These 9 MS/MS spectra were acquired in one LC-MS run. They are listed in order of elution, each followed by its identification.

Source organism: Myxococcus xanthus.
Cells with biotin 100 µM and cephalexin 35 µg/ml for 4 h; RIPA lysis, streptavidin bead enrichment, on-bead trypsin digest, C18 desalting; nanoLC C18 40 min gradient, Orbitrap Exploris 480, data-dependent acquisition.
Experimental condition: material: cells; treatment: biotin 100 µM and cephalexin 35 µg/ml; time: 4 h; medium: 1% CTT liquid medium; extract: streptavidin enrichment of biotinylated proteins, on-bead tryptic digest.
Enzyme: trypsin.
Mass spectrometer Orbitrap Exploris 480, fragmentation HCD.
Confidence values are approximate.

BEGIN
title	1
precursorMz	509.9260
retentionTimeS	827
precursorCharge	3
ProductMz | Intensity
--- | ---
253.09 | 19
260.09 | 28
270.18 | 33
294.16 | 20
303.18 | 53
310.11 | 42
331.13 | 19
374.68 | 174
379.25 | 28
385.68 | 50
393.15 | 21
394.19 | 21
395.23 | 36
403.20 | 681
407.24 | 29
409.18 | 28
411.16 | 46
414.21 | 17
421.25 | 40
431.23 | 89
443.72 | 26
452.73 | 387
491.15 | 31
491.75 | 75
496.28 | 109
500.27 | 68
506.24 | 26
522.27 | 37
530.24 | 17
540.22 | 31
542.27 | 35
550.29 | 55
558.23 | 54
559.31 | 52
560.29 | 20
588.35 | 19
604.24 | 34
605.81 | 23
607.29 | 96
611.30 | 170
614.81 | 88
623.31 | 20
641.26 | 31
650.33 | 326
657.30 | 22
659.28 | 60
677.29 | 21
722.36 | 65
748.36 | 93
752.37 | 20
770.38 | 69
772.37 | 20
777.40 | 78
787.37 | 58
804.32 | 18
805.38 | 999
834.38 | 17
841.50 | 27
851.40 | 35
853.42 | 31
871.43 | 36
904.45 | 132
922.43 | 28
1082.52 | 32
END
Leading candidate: DLAEEEPREIQAK
Confidence: 0.90
Mods: none | Formula: C64H106N18O25 | Precursor error: -1.0 ppm | Share of listed intensity explained: 12% | Bonds covered: 5 of 12 | Observed mass: 1526.756 Da
Fragment ions: y7 841.50, y7(2+) 421.25, y9(2+) +EE 550.29, y10(2+) +E 614.81, y11(2+) +A 650.33, b5 558.23, y10-H2O(2+) 605.81, b8-H2O 922.43
Likely interfering peptide: SGDAC(cam)IAEYQQAGR, 3+, precursor 509.23. Ions: b3 260.09, y3 303.18, b4 331.13, y4 431.23, b5 491.15, b6 604.24, y6 722.36, b8 804.32, y7 851.40

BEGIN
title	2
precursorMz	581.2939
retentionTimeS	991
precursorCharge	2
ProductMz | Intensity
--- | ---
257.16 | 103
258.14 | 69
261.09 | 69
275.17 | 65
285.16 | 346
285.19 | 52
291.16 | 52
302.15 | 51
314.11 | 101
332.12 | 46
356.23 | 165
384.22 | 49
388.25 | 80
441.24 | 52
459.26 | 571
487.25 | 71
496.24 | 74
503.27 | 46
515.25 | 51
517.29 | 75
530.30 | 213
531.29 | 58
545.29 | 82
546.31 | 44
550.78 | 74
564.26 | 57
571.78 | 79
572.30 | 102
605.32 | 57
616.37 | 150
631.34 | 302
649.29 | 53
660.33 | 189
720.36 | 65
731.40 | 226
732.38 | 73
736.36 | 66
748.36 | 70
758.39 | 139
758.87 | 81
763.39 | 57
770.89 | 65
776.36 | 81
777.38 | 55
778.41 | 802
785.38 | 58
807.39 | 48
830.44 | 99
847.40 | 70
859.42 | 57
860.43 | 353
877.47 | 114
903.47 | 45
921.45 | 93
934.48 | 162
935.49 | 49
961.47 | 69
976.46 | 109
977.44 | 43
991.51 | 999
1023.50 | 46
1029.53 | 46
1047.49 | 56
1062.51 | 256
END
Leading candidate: VAMEDVELQK
Confidence: 0.99
Mods: none | Formula: C49H84N12O18S | Precursor error: -1.3 ppm | Share of listed intensity explained: 20% | Bonds covered: 8 of 9 | Observed mass: 1160.573 Da
Fragment ions: y2 +QK 275.17, y3 +L 388.25, y4 +E 517.29, y5 +V 616.37, y6 +D 731.40, y7 +E 860.43, y8(2+) +M 496.24, y9 +A 1062.51, b3 +VAM 302.15, y2-H2O 257.16, y2-NH3 258.14, y8-H2O(2+) 487.25, prec-H2O(2+) 572.30
Likely interfering peptide: AVGGVFTAPAGSK, 2+, precursor 581.32. Ions: b4 285.16, y3 291.16, b5 384.22, y5 459.26, b6 531.29, y7 631.34, y8 778.41, y9 877.47

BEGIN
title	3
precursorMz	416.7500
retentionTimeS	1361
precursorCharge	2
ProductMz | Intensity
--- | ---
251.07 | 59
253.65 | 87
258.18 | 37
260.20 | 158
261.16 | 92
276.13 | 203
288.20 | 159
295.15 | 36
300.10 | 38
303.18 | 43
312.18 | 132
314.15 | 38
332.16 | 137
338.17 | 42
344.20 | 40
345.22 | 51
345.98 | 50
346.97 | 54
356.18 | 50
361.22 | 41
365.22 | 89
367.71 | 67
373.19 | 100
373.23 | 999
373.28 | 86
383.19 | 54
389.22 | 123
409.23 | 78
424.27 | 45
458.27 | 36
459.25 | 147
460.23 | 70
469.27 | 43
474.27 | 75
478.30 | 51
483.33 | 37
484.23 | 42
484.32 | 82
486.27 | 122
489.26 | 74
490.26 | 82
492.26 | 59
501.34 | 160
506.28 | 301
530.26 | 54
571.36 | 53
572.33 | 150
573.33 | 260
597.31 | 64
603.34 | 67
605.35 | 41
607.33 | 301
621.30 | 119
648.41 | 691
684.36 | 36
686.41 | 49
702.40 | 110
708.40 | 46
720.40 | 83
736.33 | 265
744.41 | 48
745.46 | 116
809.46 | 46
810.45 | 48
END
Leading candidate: SPFQILK
Confidence: 0.95
Mods: none | Formula: C40H65N9O10 | Precursor error: +0.0 ppm | Share of listed intensity explained: 39% | Bonds covered: 5 of 6 | Observed mass: 831.485 Da
Fragment ions: y2 +LK 260.20, y3 +I 373.28, y4 +Q 501.34, y5 +F 648.41, y6 +P 745.46, y6(2+) 373.23, b3 +SPF 332.16, y4-NH3 484.32, b3-H2O 314.15, int PFQ 373.19, int FQI 389.22, int PFQI 486.27

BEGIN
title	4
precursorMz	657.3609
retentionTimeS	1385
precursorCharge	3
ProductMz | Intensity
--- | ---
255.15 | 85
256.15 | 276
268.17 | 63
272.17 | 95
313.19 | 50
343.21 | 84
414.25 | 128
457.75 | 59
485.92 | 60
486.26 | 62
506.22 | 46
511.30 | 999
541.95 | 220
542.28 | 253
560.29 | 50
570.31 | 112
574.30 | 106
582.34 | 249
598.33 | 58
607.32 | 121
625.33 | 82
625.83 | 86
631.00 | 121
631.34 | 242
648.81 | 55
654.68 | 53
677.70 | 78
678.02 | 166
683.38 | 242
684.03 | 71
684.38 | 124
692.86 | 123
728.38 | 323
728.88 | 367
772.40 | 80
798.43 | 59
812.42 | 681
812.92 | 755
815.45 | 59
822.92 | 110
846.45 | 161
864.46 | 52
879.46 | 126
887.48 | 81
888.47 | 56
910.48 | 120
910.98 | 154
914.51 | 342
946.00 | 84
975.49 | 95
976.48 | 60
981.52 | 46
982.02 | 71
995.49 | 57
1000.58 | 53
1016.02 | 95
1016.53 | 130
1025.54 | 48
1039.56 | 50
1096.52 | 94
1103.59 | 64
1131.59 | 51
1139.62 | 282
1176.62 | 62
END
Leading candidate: VIITFEQPQPGLSEAGKR
Confidence: 0.90
Mods: none | Formula: C88H144N24O27 | Precursor error: -1.2 ppm | Share of listed intensity explained: 16% | Bonds covered: 5 of 17 | Observed mass: 1969.061 Da
Fragment ions: y9 914.51, y9(2+) 457.75, y11 +PQ 1139.62, y11(2+) 570.31, y14(2+) +FEQ 772.40, y15(2+) +T 822.92, y16(2+) +I 879.46, y3-NH3 343.21, y4-NH3 414.25, y10-NH3 1025.54, y12-H2O(2+) 625.33, y12-NH3(2+) 625.83
Likely interfering peptide: RGQGPETTIVHHAAPAPVAASVGVEYTAPAAPR, 5+, precursor 656.54. Ions: y2 272.17, y5 511.30, y6 582.34, y7 683.38, y8 846.45, y9 975.49, b10 1039.56, b11 1176.62

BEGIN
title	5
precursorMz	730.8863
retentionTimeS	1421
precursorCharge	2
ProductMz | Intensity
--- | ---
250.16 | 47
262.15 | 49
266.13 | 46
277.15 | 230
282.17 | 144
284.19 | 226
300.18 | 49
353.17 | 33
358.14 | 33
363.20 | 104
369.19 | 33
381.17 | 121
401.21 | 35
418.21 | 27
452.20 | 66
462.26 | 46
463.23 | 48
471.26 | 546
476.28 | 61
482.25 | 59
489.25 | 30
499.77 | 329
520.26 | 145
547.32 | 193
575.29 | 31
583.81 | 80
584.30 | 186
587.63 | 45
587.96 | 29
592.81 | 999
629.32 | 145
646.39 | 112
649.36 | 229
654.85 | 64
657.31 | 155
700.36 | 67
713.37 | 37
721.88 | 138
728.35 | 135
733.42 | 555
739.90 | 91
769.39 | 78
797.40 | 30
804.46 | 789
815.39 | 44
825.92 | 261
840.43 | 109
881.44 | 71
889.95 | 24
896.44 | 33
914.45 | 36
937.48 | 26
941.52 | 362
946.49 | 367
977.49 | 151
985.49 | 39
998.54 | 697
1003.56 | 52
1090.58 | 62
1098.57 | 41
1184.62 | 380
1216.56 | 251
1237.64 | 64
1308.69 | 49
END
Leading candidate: YLWGHASVALTSR
Confidence: 0.99
Mods: none | Formula: C67H101N19O18 | Precursor error: +0.6 ppm | Share of listed intensity explained: 73% | Bonds covered: 11 of 12 | Observed mass: 1459.758 Da
Fragment ions: y2 +SR 262.15, y3 +T 363.20, y4 +L 476.28, y5 +A 547.32, y6 +V 646.39, y7 +S 733.42, y8 +A 804.46, y9 +H 941.52, y9(2+) 471.26, y10 +G 998.54, y10(2+) 499.77, y11 +W 1184.62, y11(2+) 592.81, y12(2+) +L 649.36, b2 +YL 277.15, b3 +W 463.23, b4 +G 520.26, b5 +H 657.31, b6 +A 728.35, b7 +S 815.39, b8 +V 914.45, b9 +A 985.49, b10 +L 1098.57, y9-H2O(2+) 462.26, y11-H2O(2+) 583.81, y11-NH3(2+) 584.30, b8-H2O 896.44, a5 629.32, a6 700.36, prec-H2O(2+) 721.88, int GHA 266.13, int WGH 381.17, int WGHA 452.20

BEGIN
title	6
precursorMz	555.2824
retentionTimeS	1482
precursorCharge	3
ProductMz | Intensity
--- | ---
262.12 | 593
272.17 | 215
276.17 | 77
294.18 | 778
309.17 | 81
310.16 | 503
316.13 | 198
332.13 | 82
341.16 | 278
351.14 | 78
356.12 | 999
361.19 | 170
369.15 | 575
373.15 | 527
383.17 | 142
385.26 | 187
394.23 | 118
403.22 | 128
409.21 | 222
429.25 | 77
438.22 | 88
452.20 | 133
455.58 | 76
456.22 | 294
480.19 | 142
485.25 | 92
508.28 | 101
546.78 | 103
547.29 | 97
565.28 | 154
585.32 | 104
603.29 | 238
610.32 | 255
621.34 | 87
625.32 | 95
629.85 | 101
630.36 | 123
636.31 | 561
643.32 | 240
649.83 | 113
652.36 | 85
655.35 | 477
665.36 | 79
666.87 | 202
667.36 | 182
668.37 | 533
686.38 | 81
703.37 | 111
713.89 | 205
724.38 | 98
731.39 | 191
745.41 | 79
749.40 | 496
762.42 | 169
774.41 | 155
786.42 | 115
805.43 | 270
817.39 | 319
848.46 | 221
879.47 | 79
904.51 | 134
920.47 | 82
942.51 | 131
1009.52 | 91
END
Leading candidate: AMELSEVVHPADLPR
Confidence: 0.90
Mods: none | Formula: C72H118N20O23S | Precursor error: -8.7 ppm | Share of listed intensity explained: 16% | Bonds covered: 8 of 14 | Observed mass: 1662.825 Da
Fragment ions: y2 +PR 272.17, y3 +L 385.26, y6 +PAD 668.37, y7 +H 805.43, y7(2+) 403.22, y8 +V 904.51, y11(2+) +SEV 610.32, y12(2+) +L 666.87, y13(2+) +E 731.39, b3 +AME 332.13

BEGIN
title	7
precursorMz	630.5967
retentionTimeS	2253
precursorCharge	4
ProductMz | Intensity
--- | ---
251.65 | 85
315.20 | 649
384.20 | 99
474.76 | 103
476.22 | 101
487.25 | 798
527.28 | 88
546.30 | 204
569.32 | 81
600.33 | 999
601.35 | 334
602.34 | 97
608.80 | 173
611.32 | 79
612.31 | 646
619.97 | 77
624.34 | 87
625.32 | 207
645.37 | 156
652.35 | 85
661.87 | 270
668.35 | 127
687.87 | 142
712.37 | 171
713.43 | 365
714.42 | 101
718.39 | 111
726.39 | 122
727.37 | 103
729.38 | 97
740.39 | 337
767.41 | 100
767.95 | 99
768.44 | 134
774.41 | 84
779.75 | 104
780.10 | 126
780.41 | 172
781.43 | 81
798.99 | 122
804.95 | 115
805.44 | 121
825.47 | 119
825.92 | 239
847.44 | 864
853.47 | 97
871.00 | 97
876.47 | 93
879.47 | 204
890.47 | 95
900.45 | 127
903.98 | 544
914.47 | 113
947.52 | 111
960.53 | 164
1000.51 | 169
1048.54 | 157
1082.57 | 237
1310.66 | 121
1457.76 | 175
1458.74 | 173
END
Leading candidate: HVFIDPAFVRPAEVDLLIGDPAK
Confidence: 0.90
Mods: none | Formula: C118H183N29O32 | Precursor error: -0.3 ppm | Share of listed intensity explained: 48% | Bonds covered: 9 of 22 | Observed mass: 2518.358 Da
Fragment ions: y3 +PAK 315.20, y5 +GD 487.25, y6 +I 600.33, y7 +L 713.43, b3 +HVF 384.20, b5 +ID 612.31, b7 +PA 780.41, b13(2+) 740.39, b15(2+) +VD 847.44, b16(2+) +L 903.98, b17(2+) +L 960.53, b14-NH3(2+) 781.43, int PAEVDL 625.32

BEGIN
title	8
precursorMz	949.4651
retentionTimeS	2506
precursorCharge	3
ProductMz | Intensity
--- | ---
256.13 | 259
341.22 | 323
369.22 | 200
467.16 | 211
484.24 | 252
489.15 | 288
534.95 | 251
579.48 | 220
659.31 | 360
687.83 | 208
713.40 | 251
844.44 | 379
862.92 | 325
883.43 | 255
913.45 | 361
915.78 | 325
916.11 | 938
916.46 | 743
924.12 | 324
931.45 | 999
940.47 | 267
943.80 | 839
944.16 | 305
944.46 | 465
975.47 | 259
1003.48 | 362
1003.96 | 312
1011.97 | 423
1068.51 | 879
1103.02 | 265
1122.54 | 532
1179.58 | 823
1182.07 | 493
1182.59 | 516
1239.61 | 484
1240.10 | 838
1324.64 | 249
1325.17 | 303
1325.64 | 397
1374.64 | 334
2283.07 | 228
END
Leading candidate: TPGLDNLLQMSGFVGHGFMMAPAVAER
Confidence: 0.90
Mods: none | Formula: C125H196N34O36S3 | Precursor error: +0.7 ppm | Share of listed intensity explained: 56% | Bonds covered: 13 of 26 | Observed mass: 2845.373 Da
Fragment ions: y7 713.40, y8 +M 844.44, y9 +M 975.47, y10 +F 1122.54, y11 +G 1179.58, y19(2+) 1011.97, y20(2+) +L 1068.51, y22(2+) +NL 1182.07, y23(2+) +D 1239.61, y25(2+) +GL 1324.64, y25(3+) 883.43, y26(3+) +P 915.78, b3 +TPG 256.13, b4 +L 369.22, b5 +D 484.24, b17(2+) 862.92, b21(2+) 1103.02, a4 341.22, prec-NH3(3+) 943.80, y26(3+)+i 916.11, y23(2+)+i 1240.10

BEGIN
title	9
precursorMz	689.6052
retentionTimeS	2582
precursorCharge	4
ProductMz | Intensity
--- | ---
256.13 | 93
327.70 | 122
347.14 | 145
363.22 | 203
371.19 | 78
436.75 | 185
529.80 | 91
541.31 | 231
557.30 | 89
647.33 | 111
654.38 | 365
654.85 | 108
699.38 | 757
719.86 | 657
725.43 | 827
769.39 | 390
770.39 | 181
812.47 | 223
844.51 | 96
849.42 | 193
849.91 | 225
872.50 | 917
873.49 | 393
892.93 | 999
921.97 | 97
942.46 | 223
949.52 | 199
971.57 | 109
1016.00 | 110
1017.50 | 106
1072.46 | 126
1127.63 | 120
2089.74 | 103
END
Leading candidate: RALAELAFVSC(cam)VMADTAHLPAEQVR
Confidence: 0.90
Mods: carbamidomethylation on C11 | Formula: C119H195N35O36S2 | Precursor error: -1.0 ppm | Share of listed intensity explained: 75% | Bonds covered: 11 of 24 | Observed mass: 2754.392 Da
Fragment ions: y6 699.38, y7 +L 812.47, y8 +H 949.52, y13(2+) 719.86, y14(2+) +V 769.39, y15(2+) +C(cam) 849.42, y16(2+) +S 892.93, y17(2+) +V 942.46, y18(2+) +F 1016.00, b5 541.31, b6(2+) +L 327.70, b7 +A 725.43, b7(2+) 363.22, b8 +F 872.50, b8(2+) 436.75, b9 +V 971.57, b10(2+) +S 529.80, a8 844.51, int VSC(cam) 347.14